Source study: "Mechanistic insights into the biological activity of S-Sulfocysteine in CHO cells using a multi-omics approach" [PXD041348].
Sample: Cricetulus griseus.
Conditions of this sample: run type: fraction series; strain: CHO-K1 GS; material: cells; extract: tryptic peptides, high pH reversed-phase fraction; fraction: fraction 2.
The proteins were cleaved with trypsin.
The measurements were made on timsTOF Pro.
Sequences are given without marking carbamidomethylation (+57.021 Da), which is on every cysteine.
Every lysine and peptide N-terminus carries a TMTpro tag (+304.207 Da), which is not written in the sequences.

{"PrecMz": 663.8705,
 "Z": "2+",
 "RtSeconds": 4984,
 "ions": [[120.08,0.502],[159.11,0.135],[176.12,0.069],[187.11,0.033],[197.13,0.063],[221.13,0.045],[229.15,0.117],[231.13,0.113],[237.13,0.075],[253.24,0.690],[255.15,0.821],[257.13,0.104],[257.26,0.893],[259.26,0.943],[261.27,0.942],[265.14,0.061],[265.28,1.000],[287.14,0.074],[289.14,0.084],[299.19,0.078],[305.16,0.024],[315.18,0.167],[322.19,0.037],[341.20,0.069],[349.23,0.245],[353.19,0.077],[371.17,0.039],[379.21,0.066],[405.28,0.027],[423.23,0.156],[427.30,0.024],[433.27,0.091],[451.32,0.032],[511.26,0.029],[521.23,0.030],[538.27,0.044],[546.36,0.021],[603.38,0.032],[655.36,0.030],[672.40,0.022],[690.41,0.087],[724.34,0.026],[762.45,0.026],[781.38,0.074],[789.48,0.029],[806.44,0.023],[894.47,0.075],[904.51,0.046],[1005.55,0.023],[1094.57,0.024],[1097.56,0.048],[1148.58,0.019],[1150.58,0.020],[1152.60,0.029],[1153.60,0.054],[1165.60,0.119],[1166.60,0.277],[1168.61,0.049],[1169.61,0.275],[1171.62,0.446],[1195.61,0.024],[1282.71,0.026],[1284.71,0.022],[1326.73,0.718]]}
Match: QIGSVDTFR [90%]
Mods: only the fixed ones | Molecular formula: C52[13C]7H96N14[15N]2O18 | Precursor error: +0.0 ppm | Share of listed intensity explained: 19% | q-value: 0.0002 | Neutral mass: 1325.726 Da
Fragment annotation:
imm. F: 120.08
y2-NH3+: 305.16
y2+: 322.19
a1+: 405.28
y3+: 423.23
b1+: 433.27
y4-NH3+: 521.23
y4+: 538.27
b2+: 546.36
b3+: 603.38
prec-NH3++: 655.36
b4-H2O+: 672.40
b4+: 690.41
y7+: 781.38
b5+: 789.48
y8+: 894.47
b6+: 904.51
b7+: 1005.55
prec+: 1326.73